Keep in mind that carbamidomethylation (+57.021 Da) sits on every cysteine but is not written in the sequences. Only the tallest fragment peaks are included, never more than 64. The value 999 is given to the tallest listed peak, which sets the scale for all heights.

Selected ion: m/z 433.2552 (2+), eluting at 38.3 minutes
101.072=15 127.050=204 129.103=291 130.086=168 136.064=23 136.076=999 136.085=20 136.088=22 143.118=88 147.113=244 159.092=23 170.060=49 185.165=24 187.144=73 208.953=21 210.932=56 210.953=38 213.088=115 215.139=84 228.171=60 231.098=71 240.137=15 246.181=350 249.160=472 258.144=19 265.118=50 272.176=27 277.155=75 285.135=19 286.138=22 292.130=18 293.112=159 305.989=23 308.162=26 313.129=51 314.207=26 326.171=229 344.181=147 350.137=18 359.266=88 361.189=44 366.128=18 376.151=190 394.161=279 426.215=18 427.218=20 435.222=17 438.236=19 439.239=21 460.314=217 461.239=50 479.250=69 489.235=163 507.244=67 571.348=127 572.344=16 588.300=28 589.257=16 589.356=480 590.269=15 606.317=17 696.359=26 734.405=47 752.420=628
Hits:
#1 IYETIVK (secure, 99%)
Elemental formula: C41H68N8O12
Precursor mass error: +0.2 ppm
Share of listed intensity explained: 84%
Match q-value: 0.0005
Peaks accounted for:
m/z 136.076: Y immonium
m/z 752.420: y6
m/z 589.356: y5
m/z 249.160: a2
m/z 246.181: y2
m/z 129.103: y1-H2O
m/z 394.161: YET internal
m/z 147.113: y1
m/z 326.171: ETI-H2O internal
m/z 460.314: y4
m/z 376.151: YET-H2O internal
m/z 130.086: y1-NH3
m/z 489.235: b4-H2O
m/z 293.112: YE internal
m/z 344.181: ETI internal
m/z 571.348: y5-H2O
m/z 213.088: ET-H2O internal
m/z 359.266: y3
m/z 215.139: TI internal
m/z 277.155: b2
m/z 187.144: TI-CO internal
m/z 231.098: ET internal
m/z 479.250: a4
m/z 507.244: b4
m/z 228.171: y2-H2O
m/z 265.118: YE-CO internal
m/z 734.405: y6-H2O
m/z 314.207: TIV internal

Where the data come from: The origin of the sample is Clostridioides difficile 630. Experimental condition: strain: 630; material: spores; extract: total spore proteins, urea 8 M. Peptides were produced with trypsin as the protease. The peptide ions were fragmented by HCD; the mass spectrometer was Q Exactive HF.